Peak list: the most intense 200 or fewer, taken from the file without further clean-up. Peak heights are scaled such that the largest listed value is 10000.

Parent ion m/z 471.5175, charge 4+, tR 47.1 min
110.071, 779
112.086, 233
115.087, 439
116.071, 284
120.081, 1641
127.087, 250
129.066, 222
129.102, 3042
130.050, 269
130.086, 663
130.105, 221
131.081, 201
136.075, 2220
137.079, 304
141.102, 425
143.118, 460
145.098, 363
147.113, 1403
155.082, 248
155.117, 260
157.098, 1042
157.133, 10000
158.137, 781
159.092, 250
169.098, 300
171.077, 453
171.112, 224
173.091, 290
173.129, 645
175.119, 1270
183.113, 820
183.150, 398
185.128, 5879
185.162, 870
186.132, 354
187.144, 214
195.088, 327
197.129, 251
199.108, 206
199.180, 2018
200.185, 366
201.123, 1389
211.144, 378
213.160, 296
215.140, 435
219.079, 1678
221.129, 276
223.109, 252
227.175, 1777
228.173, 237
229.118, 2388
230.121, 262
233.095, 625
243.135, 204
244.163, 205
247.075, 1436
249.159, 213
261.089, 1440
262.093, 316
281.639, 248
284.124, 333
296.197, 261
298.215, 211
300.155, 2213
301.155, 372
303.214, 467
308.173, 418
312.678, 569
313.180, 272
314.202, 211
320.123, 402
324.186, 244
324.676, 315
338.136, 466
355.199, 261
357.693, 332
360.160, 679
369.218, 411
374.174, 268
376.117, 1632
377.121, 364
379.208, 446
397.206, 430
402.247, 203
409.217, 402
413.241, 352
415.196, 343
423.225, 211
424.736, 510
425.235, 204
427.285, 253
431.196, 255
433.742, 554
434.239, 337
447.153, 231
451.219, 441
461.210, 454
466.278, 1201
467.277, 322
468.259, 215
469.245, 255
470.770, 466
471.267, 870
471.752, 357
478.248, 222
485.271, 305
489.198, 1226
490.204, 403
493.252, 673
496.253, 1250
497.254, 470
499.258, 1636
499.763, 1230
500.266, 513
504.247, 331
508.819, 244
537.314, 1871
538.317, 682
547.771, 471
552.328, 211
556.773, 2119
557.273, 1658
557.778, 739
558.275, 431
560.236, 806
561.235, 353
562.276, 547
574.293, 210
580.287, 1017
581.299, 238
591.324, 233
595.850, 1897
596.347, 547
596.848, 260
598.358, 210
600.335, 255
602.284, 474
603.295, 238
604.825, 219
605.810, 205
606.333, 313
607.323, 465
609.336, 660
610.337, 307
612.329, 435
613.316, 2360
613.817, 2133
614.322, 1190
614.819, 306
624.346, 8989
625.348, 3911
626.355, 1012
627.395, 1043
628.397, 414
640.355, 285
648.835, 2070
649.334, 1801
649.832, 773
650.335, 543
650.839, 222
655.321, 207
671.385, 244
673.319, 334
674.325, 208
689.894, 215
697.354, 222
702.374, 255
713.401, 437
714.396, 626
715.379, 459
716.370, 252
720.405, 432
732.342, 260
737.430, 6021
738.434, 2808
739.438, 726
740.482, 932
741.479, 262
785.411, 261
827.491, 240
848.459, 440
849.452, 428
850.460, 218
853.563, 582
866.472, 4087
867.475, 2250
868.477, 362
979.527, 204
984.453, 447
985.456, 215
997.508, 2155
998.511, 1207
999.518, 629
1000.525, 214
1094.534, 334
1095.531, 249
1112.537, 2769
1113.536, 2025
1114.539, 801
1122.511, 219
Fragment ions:
mz,ion
175.12,y1
402.25,y3
627.40,y5
314.20,y5++
740.48,y6
853.56,y7
427.29,y7++
508.82,y8++
552.33,y9++
595.85,y10++
195.09,b2
308.17,b3
379.21,b4
493.25,b5
580.29,b6
562.28,b6-H2O
281.64,b6-H2O++
110.07,immonium H
112.09,immonium R-NH3
136.08,immonium Y
137.08,immonium Y iso1
596.35,y10++ iso1
596.85,y10++ iso2
628.40,y5 iso1
741.48,y6 iso1
Ranking:
1) HGLANSISSYLIKPVQR, 90%
PTMs: none
Formula: C84H139N25O24
Precursor mass error: -0.8 ppm
Explained intensity: 9%
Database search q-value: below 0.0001
Precursor neutral mass: 1882.041 Da
Probable second peptide in the scan: LALDMEISAYRK (3+, m/z 470.59): y1 147.11, b2 185.13, b3 298.22, y2 303.21, b4 413.24, y3 466.28, y4 537.31, y5 624.35, y6 737.43, y7 866.47, y9 1112.54

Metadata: Species listed for the study: Homo sapiens and Mus musculus. Sample conditions: strain: C57BL/6; material: cerebellum; genotype: wild type; extract: whole tissue lysate (8 M urea); method: Orbitrap Exploris 480. The proteins underwent trypsin digestion. Spectra were acquired by HCD fragmentation.